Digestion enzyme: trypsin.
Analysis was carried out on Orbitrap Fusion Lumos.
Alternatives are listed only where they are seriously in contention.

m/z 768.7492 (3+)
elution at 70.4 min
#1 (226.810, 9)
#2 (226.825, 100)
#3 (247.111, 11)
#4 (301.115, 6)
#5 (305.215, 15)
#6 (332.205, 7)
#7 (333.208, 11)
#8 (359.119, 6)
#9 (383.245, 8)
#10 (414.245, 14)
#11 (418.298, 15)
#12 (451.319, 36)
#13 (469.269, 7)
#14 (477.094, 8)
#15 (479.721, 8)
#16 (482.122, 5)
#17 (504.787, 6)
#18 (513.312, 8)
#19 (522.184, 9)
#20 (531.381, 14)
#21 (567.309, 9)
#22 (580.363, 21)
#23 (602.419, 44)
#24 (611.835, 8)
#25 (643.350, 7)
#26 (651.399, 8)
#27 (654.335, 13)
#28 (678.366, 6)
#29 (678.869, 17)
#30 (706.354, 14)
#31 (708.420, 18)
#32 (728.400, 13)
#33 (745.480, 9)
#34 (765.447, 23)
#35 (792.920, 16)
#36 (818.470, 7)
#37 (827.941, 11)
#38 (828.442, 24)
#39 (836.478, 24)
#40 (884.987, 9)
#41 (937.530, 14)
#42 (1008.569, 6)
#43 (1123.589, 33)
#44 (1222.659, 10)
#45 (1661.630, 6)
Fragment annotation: 247.111 (VM[+15.9949] internal), 305.215 (intact tag), 359.119 (GDAD internal), 418.298 (b1), 451.319 (y1), 531.381 (b2), 580.363 (y2), 602.419 (b3), 651.399 (y3), 708.420 (y4), 765.447 (y5), 818.470 (y6-H2O), 836.478 (y6), 937.530 (b6), 1008.569 (b7), 1123.589 (b8), 1222.659 (b9)
Proposed sequence: [+304.2071]-IIAYGDADVM[+15.9949]VAGGAEK[+304.2071], 99%
Chemical formula: C89[13C]14H168N20[15N]4O32S; Theoretical neutral mass: 2303.2328 Da; Explained intensity: 45%; Residues whose order the peaks leave open: Y4-D6, M10-V11